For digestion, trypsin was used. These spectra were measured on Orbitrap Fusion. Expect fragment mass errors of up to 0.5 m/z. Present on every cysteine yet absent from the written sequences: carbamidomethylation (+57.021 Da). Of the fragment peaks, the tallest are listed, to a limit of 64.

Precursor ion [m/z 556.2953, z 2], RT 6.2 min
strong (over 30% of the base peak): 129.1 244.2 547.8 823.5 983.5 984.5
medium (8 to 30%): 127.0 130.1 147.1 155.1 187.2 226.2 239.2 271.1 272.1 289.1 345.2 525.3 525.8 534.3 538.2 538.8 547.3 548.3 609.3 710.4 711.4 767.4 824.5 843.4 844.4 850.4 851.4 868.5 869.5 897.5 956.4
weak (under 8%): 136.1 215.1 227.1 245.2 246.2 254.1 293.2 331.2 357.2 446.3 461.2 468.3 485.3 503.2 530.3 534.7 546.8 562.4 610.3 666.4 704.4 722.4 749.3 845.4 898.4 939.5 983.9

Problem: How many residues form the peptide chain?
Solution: The peptide is 9 residues long.

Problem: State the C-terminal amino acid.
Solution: The residue is lysine (K).

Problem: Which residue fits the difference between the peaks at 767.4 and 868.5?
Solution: Gap of 101.1 observed, consistent with residue mass 101.0 for threonine (T).

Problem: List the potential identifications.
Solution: KCLTYTTPK (99%)

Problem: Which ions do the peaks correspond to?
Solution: y1-H2O+ 129.1; immonium Y 136.1; y1+ 147.1; y2-H2O+ 226.2; y2+ 244.2; b2-H2O+ 271.1; b2-NH3+ 272.1; b2+ 289.1; y3+ 345.2; y4+ 446.3; b4-H2O+ 485.3; b4+ 503.2; parent-H2O++ 547.8; y5+ 609.3; b5+ 666.4; y6+ 710.4; y6+ 13C 711.4; b6-H2O+ 749.3; b6+ 767.4; y7+ 823.5; y7+ 13C 824.5; b7-H2O+ 850.4; b7+ 868.5; b7+ 13C 869.5; y8+ 983.5

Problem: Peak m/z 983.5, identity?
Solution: Peak m/z 983.5 -> y8+: the last 8 residues (CLTYTTPK), charge 1+.

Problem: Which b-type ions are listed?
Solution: b2, b4, b5, b6 and b7.

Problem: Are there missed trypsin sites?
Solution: 1, after K1.